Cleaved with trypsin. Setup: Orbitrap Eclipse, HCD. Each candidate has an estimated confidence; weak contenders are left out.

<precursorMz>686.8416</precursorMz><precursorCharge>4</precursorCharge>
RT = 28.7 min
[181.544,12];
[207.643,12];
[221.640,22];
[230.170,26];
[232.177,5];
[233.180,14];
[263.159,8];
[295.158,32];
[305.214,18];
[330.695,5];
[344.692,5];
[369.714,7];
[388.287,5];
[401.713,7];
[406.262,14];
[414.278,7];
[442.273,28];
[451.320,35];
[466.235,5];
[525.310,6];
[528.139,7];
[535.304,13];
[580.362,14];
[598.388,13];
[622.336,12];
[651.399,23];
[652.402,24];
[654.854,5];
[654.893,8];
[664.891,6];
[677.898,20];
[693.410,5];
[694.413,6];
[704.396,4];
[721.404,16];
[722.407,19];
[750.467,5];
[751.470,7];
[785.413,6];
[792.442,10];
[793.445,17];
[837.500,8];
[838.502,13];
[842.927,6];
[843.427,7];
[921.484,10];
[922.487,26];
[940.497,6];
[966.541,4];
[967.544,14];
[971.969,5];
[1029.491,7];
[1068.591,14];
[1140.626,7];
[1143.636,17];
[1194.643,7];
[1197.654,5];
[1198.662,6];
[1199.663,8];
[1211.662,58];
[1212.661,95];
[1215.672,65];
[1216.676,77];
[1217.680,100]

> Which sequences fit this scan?
[+304.2071]-HM[+15.9949]VNEEDENQDRETVFK[+304.2071]
Assignment confidence: 0.99

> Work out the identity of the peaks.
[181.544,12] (unassigned);
[207.643,12] (unassigned);
[221.640,22] (b1++);
[230.170,26] (unassigned);
[232.177,5] (unassigned);
[233.180,14] (unassigned);
[263.159,8] (unassigned);
[295.158,32] (b2++);
[305.214,18] (tag ion);
[330.695,5] (unassigned);
[344.692,5] (b3++);
[369.714,7] (unassigned);
[388.287,5] (unassigned);
[401.713,7] (b4++);
[406.262,14] (unassigned);
[414.278,7] (a1+);
[442.273,28] (b1+);
[451.320,35] (y1+);
[466.235,5] (b5++);
[525.310,6] (b2-CH4SO+);
[528.139,7] (unassigned);
[535.304,13] (unassigned);
[580.362,14] (unassigned);
[598.388,13] (y2+);
[622.336,12] (unassigned);
[651.399,23] (unassigned);
[652.402,24] (unassigned);
[654.854,5] (unassigned);
[654.893,8] (unassigned);
[664.891,6] (unassigned);
[677.898,20] (unassigned);
[693.410,5] (unassigned);
[694.413,6] (unassigned);
[704.396,4] (unassigned);
[721.404,16] (unassigned);
[722.407,19] (unassigned);
[750.467,5] (unassigned);
[751.470,7] (unassigned);
[785.413,6] (y10++);
[792.442,10] (unassigned);
[793.445,17] (unassigned);
[837.500,8] (unassigned);
[838.502,13] (unassigned);
[842.927,6] (y11++);
[843.427,7] (y11++ iso1);
[921.484,10] (unassigned);
[922.487,26] (unassigned);
[940.497,6] (unassigned);
[966.541,4] (unassigned);
[967.544,14] (unassigned);
[971.969,5] (y13++);
[1029.491,7] (unassigned);
[1068.591,14] (unassigned);
[1140.626,7] (unassigned);
[1143.636,17] (unassigned);
[1194.643,7] (unassigned);
[1197.654,5] (unassigned);
[1198.662,6] (unassigned);
[1199.663,8] (unassigned);
[1211.662,58] (unassigned);
[1212.661,95] (unassigned);
[1215.672,65] (unassigned);
[1216.676,77] (unassigned);
[1217.680,100] (unassigned)